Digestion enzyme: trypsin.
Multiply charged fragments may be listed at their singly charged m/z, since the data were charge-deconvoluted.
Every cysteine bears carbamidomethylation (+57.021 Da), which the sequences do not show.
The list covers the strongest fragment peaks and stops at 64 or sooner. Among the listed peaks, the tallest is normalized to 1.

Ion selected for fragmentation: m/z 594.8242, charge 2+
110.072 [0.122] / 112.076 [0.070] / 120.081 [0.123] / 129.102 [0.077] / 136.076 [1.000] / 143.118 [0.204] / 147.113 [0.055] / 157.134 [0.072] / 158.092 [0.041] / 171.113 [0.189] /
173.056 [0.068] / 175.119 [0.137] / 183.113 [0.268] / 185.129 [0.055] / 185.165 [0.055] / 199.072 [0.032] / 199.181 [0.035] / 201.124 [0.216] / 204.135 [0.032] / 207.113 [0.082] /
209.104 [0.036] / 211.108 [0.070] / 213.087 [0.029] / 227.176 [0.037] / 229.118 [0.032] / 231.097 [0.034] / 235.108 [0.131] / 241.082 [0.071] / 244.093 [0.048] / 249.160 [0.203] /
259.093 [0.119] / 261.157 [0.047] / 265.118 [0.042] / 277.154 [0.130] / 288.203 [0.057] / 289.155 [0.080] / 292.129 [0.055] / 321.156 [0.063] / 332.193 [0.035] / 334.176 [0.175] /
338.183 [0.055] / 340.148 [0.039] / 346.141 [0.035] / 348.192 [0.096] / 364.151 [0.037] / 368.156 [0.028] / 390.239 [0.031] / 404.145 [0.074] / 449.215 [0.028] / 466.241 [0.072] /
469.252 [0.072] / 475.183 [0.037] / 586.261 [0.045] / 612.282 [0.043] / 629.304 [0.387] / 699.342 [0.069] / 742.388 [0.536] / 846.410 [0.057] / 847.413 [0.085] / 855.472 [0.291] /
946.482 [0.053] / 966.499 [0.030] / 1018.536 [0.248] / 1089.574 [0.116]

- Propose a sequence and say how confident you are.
  VAYLLYQYR
Certainty: 0.99
Alternatives: none in contention

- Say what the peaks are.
  136.076  imm. Y
742.388  y5
629.304  y4
855.472  y6
1018.536  y7
143.118  a2
249.160  internal YL-CO
171.113  b2
334.176  b3
175.119  y1
235.108  internal AY
277.154  internal YL
1089.574  y8
348.192  internal AYL
207.113  internal AY-CO
466.241  y3
321.156  y2-NH3
292.129  internal YQ
338.183  y2
612.282  y4-NH3
158.092  y1-NH3
227.176  internal LL
199.181  internal LL-CO
390.239  internal YLL
449.215  y3-NH3

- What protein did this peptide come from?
  Protein arginine N-methyltransferase 7 (SFRICE_000823, A0A2H1WKU8, Spodoptera frugiperda), residues 490 to 498; the same sequence is also encoded elsewhere (other genes: 1).